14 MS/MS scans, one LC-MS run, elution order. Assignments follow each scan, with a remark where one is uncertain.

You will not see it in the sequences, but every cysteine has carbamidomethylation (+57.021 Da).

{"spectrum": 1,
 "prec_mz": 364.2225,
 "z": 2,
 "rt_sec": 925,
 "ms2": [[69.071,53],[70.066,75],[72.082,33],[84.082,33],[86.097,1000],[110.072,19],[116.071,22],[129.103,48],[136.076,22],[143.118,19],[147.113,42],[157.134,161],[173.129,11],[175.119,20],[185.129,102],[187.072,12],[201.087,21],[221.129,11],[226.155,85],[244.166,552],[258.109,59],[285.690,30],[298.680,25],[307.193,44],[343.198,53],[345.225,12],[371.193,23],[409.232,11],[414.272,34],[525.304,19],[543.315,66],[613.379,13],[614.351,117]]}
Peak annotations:
ion	m/z
immonium P	70.066
immonium K-NH3	84.082
immonium L/I	86.097
y1-H2O	129.103
y1	147.113
a2	157.134
b2	185.129
internal-EG	187.072
internal-AE	201.087
y2-H2O	226.155
y2	244.166
internal-AEG	258.109
a4	343.198
b4	371.193
y4	414.272
y5-H2O	525.304
y5	543.315
y6	614.351
Proposed peptide: IAEGIPK [good, 95%]
Chemical formula: C33H58N8O10
Bond coverage: 6 of 6
Source protein: Putative Cytochrome c (NITINOP_2166, A0A0S4KZJ0)
Protein positions: 108-114
Observed mass: 726.430 Da
Order not shown by the fragments: none

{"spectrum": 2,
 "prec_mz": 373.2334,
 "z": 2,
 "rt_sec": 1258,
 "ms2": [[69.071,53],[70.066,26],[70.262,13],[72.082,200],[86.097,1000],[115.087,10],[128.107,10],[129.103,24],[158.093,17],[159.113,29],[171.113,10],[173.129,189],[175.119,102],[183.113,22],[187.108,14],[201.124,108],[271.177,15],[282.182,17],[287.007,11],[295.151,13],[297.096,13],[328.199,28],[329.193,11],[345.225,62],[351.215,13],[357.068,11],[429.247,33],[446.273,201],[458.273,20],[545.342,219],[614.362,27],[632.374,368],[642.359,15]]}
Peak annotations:
ion	m/z
immonium V	72.082
immonium L/I	86.097
y1-NH3	158.093
internal-SV-CO	159.113
internal-GL	171.113
a2	173.129
y1	175.119
b2-H2O	183.113
internal-SV	187.108
b2	201.124
y2-NH3	271.177
b3-H2O	282.182
y3-NH3	328.199
y3	345.225
y4-NH3	429.247
y4	446.273
y5	545.342
y6-H2O	614.362
y6	632.374
Proposed peptide: ISVTGLR [good, 90%]
Chemical formula: C32H60N10O10
Bond coverage: 5 of 6
Source protein: Aconitate hydratase A (acnA, A0A0S4KU51)
Protein positions: 696-702
Observed mass: 744.452 Da
Order not shown by the fragments: G5-L6

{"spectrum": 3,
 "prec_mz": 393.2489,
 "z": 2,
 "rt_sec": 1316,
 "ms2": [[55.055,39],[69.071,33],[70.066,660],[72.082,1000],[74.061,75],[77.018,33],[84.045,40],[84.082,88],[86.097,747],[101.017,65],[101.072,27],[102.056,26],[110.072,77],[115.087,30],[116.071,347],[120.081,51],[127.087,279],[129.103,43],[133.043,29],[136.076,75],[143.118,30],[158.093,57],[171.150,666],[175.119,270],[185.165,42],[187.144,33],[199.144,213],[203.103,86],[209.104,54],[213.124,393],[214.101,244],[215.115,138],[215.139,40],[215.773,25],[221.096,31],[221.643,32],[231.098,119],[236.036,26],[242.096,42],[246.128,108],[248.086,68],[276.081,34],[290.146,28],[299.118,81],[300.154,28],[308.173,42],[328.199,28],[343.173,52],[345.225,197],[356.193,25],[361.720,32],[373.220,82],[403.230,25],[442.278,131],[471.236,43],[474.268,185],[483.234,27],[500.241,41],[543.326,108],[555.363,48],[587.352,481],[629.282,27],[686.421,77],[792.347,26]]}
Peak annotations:
ion	m/z
immonium V	72.082
immonium E-H2O	84.045
immonium L/I	86.097
immonium E	102.056
y1-NH3	158.093
a2	171.150
y1	175.119
b2	199.144
internal-IEG	300.154
y3-NH3	328.199
y3	345.225
y4	474.268
y5	587.352
y6	686.421
Proposed peptide: VVIEGIR [good, 90%]
Chemical formula: C35H64N10O10
Bond coverage: 5 of 6
Source protein: Putative Extracellular ligand-binding receptor (NITINOP_1942, A0A0S4KYZ5)
Protein positions: 597-603
Observed mass: 784.483 Da
Order not shown by the fragments: G5-I6

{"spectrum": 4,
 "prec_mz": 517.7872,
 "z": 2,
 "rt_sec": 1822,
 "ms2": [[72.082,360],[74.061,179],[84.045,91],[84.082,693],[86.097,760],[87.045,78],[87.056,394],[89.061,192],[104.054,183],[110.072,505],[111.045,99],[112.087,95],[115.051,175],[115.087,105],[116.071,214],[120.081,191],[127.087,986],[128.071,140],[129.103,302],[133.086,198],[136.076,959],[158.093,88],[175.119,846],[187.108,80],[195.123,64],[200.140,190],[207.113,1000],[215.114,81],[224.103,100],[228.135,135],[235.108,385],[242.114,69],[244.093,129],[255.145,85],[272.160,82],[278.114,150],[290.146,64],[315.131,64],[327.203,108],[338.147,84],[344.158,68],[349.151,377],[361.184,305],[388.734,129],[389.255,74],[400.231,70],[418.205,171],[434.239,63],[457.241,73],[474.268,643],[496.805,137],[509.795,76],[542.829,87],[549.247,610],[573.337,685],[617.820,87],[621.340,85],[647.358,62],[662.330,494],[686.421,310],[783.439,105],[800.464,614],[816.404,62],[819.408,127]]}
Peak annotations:
ion	m/z
immonium V	72.082
immonium L/I	86.097
immonium R-NH3	112.087
immonium F	120.081
y1-NH3	158.093
y1	175.119
y2	290.146
y9²⁺	474.268
y5	573.337
Proposed peptide: SGVFAGIIDR [tentative, 50%]
Observed mass: 1033.560 Da

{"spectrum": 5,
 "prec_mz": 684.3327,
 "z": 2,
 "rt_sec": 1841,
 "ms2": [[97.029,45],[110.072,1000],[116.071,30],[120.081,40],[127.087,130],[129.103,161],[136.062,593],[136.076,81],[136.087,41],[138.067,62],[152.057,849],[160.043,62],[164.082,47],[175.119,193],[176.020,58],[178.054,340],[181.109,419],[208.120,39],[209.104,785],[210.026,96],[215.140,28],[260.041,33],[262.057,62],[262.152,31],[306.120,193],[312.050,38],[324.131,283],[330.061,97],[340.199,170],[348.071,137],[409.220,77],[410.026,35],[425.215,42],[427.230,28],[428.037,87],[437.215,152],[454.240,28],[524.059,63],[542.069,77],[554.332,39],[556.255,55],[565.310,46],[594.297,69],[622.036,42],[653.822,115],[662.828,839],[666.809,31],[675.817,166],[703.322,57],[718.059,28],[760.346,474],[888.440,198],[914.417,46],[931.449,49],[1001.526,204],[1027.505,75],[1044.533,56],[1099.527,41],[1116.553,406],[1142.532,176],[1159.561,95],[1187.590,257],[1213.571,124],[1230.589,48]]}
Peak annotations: -
Proposed peptide: unknown
Observed mass: 1366.651 Da

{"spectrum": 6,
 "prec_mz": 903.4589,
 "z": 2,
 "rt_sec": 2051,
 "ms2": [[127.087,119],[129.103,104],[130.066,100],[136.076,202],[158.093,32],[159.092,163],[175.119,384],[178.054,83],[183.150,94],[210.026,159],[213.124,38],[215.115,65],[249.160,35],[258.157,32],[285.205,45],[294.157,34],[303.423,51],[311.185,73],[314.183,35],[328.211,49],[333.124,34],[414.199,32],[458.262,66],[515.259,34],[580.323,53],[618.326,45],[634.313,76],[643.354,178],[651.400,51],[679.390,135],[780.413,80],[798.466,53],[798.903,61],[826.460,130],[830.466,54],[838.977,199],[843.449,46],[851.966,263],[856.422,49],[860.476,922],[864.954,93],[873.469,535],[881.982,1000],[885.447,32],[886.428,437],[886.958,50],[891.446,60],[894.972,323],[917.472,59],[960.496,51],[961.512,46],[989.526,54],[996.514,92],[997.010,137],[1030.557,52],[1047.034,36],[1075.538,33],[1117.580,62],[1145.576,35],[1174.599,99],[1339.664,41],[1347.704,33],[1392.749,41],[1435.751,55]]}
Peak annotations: -
Proposed peptide: no confident match
Observed mass: 1804.903 Da

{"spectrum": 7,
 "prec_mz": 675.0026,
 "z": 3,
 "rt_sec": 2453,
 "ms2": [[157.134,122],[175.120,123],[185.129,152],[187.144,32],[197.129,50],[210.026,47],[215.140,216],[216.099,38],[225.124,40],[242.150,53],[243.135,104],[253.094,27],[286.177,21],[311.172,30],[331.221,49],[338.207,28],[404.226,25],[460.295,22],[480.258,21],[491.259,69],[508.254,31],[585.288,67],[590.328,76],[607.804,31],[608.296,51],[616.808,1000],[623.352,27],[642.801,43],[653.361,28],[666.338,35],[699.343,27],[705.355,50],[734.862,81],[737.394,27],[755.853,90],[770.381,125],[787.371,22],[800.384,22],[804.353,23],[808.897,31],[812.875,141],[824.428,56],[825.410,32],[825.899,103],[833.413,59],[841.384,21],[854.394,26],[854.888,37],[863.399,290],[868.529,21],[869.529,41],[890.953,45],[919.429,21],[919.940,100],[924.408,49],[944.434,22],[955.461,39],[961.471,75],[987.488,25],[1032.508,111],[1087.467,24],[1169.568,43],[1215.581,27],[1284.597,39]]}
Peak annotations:
ion	m/z
a2	157.134
y1	175.120
b2	185.129
internal-IT-CO	187.144
internal-IT-H2O	197.129
internal-IT	215.140
internal-TN	216.099
internal-AIT	286.177
y2	331.221
y10-H2O²⁺	607.804
y10-NH3²⁺	608.296
y10²⁺	616.808
y12²⁺	755.853
y6-NH3	787.371
y13²⁺	812.875
y14-H2O²⁺	854.394
y14-NH3²⁺	854.888
y14²⁺	863.399
y15²⁺	919.940
y16²⁺	955.461
y8-NH3	987.488
y10-NH3	1215.581
Proposed peptide: LAITNYDPMSLTNEERR [firm, 98%]
Chemical formula: C85H139N25O30S
Bond coverage: 8 of 16
Source protein: Lipoprotein (NITINOP_2737, A0A0S4KWE4)
Protein positions: 239-255
Observed mass: 2021.986 Da
Order not shown by the fragments: Y6-D7, P8-E15

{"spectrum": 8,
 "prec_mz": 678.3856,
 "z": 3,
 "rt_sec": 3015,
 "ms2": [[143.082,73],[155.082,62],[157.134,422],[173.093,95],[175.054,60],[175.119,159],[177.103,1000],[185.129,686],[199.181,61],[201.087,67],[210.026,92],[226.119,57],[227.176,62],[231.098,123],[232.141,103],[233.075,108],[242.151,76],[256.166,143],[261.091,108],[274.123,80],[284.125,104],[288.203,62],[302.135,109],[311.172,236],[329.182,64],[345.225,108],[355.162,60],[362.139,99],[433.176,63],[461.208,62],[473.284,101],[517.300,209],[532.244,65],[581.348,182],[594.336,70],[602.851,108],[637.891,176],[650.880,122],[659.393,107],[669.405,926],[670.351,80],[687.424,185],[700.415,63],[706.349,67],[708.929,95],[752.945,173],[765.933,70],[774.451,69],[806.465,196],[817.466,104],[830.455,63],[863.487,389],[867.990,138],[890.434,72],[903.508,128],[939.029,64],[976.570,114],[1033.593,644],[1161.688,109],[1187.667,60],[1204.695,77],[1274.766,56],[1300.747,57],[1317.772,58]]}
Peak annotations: -
Proposed peptide: no reliable match
Observed mass: 2032.135 Da

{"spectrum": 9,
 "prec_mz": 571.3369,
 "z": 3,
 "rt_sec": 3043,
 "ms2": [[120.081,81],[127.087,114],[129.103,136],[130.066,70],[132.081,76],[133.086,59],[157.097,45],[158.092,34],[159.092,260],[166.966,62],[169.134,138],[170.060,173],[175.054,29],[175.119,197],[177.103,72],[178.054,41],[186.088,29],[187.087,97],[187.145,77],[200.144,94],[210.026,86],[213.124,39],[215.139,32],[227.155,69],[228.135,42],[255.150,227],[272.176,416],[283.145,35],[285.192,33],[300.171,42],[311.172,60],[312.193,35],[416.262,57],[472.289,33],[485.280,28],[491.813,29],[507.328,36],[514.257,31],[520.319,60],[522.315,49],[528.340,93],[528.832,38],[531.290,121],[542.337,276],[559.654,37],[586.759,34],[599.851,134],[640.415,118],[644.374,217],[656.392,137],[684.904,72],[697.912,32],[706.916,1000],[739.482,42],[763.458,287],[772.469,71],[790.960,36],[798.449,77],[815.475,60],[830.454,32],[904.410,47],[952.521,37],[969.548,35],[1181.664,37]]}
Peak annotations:
ion	m/z
y1-NH3	158.092
immonium W	159.092
y1	175.119
internal-IT-CO	187.145
internal-IT	215.139
a2	272.176
b2	300.171
y9²⁺	491.813
y10²⁺	542.337
y11²⁺	599.851
y6	640.415
y12²⁺	656.392
y13-H2O²⁺	697.912
y13²⁺	706.916
y7	739.482
y14²⁺	763.458
y11-NH3	1181.664
Proposed peptide: WITIDTSRVPLALAR [firm, 99%]
Chemical formula: C78H130N22O21
Bond coverage: 9 of 14
Source protein: site-specific DNA-methyltransferase (adenine-specific) (NITINOP_3313, A0A0S4KY38)
Protein positions: 507-521
Observed mass: 1710.989 Da
Order not shown by the fragments: S7-R8, P10-A14

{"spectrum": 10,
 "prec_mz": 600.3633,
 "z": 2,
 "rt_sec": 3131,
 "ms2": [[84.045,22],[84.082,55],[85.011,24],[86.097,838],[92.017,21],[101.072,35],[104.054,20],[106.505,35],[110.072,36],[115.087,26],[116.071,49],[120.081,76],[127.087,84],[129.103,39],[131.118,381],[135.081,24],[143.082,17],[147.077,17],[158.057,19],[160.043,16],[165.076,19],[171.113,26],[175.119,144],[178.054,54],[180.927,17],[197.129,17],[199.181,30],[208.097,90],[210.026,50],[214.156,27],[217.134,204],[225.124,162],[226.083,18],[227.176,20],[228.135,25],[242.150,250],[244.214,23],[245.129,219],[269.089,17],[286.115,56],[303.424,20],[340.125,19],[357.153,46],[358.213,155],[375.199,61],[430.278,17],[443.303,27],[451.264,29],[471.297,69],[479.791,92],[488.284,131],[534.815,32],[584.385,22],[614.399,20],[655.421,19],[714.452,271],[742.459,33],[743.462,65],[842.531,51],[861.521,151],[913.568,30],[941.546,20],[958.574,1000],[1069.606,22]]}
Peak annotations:
ion	m/z
immonium E-H2O	84.045
immonium L/I	86.097
immonium Q	101.072
immonium F	120.081
y1	175.119
internal-LI-CO	199.181
a2	214.156
internal-PF-CO	217.134
b2-NH3	225.124
internal-LI	227.176
b2	242.150
internal-PF	245.129
internal-PFL	358.213
y3	375.199
internal-PFLI	471.297
y8²⁺	479.791
y4	488.284
y9-H2O²⁺	534.815
internal-PFLIL	584.385
internal-PFLILA	655.421
y6	714.452
y7	861.521
y8-NH3	941.546
y8	958.574
y9-NH3	1069.606
Proposed peptide: LQPFLILAER [good, 95%]
Chemical formula: C57H94N14O14
Bond coverage: 6 of 9
Source protein: D-3-phosphoglycerate dehydrogenase (serA, A0A0S4KUY6)
Protein positions: 334-343
Observed mass: 1198.712 Da
Order not shown by the fragments: L1-Q2, A8-E9

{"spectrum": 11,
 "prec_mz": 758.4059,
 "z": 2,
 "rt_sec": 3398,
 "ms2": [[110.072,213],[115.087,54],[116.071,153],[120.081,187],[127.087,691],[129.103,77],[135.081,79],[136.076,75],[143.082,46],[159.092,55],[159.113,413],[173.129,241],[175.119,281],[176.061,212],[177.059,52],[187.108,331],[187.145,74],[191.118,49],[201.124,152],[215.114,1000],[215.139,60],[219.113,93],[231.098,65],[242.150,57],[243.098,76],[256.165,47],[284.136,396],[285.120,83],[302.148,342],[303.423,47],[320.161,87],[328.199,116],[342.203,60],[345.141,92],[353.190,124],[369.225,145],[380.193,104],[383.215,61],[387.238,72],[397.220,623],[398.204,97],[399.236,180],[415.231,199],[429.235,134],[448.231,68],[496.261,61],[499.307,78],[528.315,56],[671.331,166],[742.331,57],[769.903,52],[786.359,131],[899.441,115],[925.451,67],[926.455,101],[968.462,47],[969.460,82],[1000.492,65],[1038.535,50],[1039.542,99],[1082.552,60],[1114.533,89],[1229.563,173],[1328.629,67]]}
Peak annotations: -
Proposed peptide: no confident match
Observed mass: 1514.797 Da

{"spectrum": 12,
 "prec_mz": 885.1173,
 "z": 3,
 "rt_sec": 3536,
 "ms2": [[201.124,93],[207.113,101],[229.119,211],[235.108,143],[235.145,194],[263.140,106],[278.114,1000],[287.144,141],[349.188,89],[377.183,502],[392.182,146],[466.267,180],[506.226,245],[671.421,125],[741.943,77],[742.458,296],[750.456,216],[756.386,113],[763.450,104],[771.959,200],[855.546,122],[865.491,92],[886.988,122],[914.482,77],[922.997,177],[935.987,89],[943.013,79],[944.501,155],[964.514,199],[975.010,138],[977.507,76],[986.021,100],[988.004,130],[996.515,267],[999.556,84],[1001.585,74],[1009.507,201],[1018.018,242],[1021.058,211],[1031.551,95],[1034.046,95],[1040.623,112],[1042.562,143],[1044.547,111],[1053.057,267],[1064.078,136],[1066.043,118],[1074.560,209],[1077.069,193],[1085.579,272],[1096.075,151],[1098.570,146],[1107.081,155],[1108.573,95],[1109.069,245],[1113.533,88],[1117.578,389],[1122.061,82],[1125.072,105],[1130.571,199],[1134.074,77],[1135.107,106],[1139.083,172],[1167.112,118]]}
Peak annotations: -
Proposed peptide: no reliable match
Observed mass: 2652.330 Da

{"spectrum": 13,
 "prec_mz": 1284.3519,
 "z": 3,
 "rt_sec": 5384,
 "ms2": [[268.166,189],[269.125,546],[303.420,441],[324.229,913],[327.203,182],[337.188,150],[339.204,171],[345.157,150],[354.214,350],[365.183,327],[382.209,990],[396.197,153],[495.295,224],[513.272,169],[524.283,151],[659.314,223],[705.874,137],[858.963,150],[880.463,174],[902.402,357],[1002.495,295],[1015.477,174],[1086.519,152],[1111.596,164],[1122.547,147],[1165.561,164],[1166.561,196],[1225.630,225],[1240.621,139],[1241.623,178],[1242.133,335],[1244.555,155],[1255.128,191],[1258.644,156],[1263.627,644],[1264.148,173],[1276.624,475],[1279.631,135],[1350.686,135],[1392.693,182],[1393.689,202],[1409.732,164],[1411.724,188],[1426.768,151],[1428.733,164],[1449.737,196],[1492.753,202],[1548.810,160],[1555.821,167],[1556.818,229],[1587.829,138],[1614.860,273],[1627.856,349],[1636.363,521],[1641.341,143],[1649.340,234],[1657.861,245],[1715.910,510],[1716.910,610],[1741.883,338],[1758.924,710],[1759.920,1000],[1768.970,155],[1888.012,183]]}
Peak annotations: -
Proposed peptide: no confident match
Observed mass: 3850.034 Da

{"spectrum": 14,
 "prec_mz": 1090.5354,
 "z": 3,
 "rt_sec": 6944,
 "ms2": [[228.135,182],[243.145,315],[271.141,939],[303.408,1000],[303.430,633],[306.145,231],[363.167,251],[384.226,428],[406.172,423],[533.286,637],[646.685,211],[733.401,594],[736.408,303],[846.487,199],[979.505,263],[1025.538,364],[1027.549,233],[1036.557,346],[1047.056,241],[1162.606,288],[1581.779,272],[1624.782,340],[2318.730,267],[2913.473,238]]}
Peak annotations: -
Proposed peptide: no peptide assigned
Observed mass: 3268.584 Da

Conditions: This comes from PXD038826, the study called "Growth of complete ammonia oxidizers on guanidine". The biological source of the sample is Candidatus Nitrospira inopinata. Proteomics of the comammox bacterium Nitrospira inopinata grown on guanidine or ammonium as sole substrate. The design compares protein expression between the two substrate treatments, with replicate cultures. Cells lysed in urea/thiourea, reduced with DTT, alkylated with iodoacetamide, trypsin digested, desalted on C18 ZipTips; nanoLC-MS on Q Exactive HF, Orbitrap MS 350-1550 m/z at 120,000 resolution. enzyme=trypsin. Note that the data were acquired on Q Exactive HF with HCD fragmentation.